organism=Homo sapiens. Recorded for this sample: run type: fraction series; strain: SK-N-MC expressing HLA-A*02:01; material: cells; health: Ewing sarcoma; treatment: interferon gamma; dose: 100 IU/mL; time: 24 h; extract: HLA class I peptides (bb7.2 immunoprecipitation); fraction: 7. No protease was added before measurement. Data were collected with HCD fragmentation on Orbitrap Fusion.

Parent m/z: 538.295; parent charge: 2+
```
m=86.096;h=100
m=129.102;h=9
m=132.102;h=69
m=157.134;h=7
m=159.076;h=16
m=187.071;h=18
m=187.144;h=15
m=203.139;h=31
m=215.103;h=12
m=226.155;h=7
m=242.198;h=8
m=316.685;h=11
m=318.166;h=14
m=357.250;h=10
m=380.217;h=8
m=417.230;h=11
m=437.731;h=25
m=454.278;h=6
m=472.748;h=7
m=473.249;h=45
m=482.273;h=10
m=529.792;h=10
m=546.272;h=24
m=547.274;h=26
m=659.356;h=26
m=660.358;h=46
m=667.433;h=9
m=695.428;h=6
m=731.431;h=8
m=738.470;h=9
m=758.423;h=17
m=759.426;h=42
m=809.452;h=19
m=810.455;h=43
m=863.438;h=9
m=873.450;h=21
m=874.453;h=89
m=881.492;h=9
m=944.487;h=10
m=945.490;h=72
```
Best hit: RIM(+15.99)EVIDAI
Est. probability: 0.70
Could also be: RIM(+15.99)EIVDAI - 0.15; anything else - 0.15
More than one peptide fits the precursor and some of the fragments.
Peak assignments (best match): 86.10 L/I immonium; 132.10 y1; 203.14 y2; 242.20 a2; 318.17 y3; 417.23 b3; 472.75 b8++; 482.27 b4-CH4SO; 546.27 b4; 659.36 y6; 758.42 b6; 809.45 b7-CH4SO; 873.45 b7; 944.49 b8